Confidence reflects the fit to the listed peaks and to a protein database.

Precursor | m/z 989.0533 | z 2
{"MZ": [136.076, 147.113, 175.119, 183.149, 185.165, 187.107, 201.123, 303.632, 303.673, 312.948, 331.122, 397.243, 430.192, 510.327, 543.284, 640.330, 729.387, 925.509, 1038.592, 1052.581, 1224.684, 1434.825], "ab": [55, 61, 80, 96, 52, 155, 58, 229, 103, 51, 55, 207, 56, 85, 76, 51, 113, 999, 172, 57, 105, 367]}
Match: VLDSGAPIK(cm)IPVGPETLGR [uncertain]
Fragment assignments:
ion	m/z
y9	925.509
y13	1434.825
internal PIK(cm)	397.243
y10	1038.592
y7	729.387
y11	1224.684
internal PIK(cm)I	510.327
y1	175.119
b6	543.284
internal DSGA	331.122
a2	185.165
b7	640.330

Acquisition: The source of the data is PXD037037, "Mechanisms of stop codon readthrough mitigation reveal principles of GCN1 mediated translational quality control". Species listed for the study: Caenorhabditis elegans and Homo sapiens. Proteins were subjected to digestion with trypsin. The instrument in this experiment was Q Exactive HF; ions were fragmented by HCD.